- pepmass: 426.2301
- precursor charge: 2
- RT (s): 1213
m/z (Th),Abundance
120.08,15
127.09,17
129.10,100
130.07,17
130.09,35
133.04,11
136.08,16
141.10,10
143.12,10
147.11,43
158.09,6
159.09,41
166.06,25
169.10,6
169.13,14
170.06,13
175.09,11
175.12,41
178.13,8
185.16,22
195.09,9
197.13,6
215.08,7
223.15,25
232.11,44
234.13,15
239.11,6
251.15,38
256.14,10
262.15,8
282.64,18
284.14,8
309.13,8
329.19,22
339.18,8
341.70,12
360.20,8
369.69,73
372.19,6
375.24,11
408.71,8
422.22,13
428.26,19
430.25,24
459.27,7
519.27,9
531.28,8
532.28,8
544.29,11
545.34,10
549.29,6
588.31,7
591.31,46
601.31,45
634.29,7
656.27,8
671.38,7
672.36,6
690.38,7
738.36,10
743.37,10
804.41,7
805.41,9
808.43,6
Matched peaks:
m/z 147.11: y1+ +K
m/z 544.29: y4+ +NPW
m/z 601.31: y5+ +G
m/z 738.36: y6+ +H
m/z 369.69: y6++
m/z 251.15: b2+ +LH
m/z 422.22: b4+ +GN
m/z 519.27: b5+ +P
m/z 129.10: y1-H2O+
m/z 130.09: y1-NH3+
m/z 223.15: a2+
m/z 309.13: internal-HGN
m/z 159.09: imm(W)
Interpretation: LHGNPWK
Estimated confidence: 99%
Mods: none | Formula: C40H58N12O9 | Precursor mass error: +0.8 ppm | Intensity explained: 41% | Bond coverage: 6 of 6 | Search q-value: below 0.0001 | Residues whose order the peaks leave open: none

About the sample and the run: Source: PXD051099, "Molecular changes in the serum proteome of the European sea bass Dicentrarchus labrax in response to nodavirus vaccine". Species of origin: Dicentrarchus labrax. Sample conditions: material: blood serum. Proteins were subjected to digestion with trypsin. Spectra were acquired on Orbitrap Exploris 480.